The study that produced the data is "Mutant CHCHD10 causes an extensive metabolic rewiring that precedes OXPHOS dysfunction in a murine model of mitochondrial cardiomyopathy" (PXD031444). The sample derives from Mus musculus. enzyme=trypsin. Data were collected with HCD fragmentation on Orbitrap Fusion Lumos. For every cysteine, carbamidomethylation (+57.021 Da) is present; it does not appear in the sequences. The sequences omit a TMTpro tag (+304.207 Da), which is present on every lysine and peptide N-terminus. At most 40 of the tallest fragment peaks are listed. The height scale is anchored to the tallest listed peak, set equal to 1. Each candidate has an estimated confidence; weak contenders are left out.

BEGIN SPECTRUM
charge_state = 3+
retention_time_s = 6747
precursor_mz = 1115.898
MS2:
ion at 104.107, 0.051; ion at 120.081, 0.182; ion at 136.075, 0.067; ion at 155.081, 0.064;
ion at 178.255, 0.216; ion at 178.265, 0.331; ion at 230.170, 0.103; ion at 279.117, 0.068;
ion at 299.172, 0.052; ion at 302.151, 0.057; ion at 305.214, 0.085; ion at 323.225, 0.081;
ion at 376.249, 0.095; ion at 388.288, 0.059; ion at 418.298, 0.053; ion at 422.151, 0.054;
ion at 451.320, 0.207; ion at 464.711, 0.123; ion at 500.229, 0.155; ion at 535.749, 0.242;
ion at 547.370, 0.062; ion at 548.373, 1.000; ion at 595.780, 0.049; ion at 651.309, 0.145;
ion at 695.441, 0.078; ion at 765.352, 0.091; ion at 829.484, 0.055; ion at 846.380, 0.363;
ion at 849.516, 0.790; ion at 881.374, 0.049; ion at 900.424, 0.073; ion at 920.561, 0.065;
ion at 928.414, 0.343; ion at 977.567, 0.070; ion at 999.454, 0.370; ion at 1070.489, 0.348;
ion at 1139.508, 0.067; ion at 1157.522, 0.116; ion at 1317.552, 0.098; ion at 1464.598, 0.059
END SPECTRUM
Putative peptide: ACDGGYAASCFNLSAMFLQGAPGFPK
How sure: probable, 90%
PTMs: only the fixed ones
Formula: C137[13C]14H227N33[15N]4O42S3
Explained intensity: 69%
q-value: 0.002
Protein: Cytochrome c oxidase assembly factor 7 (Coa7, Q921H9)
Location: 141-166
Measured neutral mass: 3344.672 Da
Residues the ladder does not order: C2-D3, F11-Q19, P22-G23
Fragment ions: {"548.37": "y2", "849.52": "y5", "999.45": "b7", "1070.49": "b8", "928.41": "b6", "451.32": "y1", "120.08": "immonium F", "651.31": "b3", "1157.52": "b9", "1317.55": "b10", "376.25": "b1", "765.35": "b5", "305.21": "intact tag", "695.44": "y3", "900.42": "a6", "977.57": "y7", "279.12": "internal-MF", "136.08": "immonium Y", "1139.51": "b9-H2O", "920.56": "y6", "155.08": "internal-PG", "302.15": "internal-PGF", "422.15": "internal-CFN", "299.17": "internal-LQG"}